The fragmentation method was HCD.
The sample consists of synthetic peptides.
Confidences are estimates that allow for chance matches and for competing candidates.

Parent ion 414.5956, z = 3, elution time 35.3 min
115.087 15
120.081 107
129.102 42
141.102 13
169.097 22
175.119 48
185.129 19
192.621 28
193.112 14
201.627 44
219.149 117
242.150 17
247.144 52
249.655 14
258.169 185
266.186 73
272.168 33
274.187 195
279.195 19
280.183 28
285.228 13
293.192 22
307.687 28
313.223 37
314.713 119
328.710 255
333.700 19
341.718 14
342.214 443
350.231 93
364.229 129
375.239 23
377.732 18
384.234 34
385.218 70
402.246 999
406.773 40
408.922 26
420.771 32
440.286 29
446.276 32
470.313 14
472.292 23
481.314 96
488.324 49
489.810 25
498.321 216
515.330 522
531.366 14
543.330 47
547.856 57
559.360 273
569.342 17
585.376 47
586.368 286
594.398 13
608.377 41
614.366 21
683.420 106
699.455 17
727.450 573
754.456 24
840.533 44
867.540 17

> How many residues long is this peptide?
The peptide has 11 residues.

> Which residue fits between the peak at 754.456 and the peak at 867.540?
Difference 113.084, in line with leucine or isoleucine (L/I) (residue mass 113.084).

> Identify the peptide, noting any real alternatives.
- FVKIAPAIQVR (firm)

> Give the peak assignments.
Imm-F at 120.081; int AP-CO at 141.102; int AP at 169.097; y1 at 175.119; int IA at 185.129; y3-NH3++ at 193.112; y3++ at 201.627; a2 at 219.149; int IQ at 242.150; b2 at 247.144; y4-NH3++ at 249.655; y4++ at 258.169; y2 at 274.187; b5++ at 280.183; int KIA at 313.223; b6++ at 328.710; y6-NH3++ at 333.700; y6++ at 342.214; b7++ at 364.229; b3 at 375.239; y7++ at 377.732; y3-H2O at 384.234; y3-NH3 at 385.218; y3 at 402.246; parent-NH3+++ at 408.922; b8++ at 420.771; b4-H2O at 470.313; b4 at 488.324; y9-NH3++ at 489.810; y9++ at 498.321; y4 at 515.330; a5 at 531.366; y10++ at 547.856; b5 at 559.360; y5-NH3 at 569.342; y5 at 586.368; y6 at 683.420; a7 at 699.455; b7 at 727.450; y7 at 754.456; b8 at 840.533; y8 at 867.540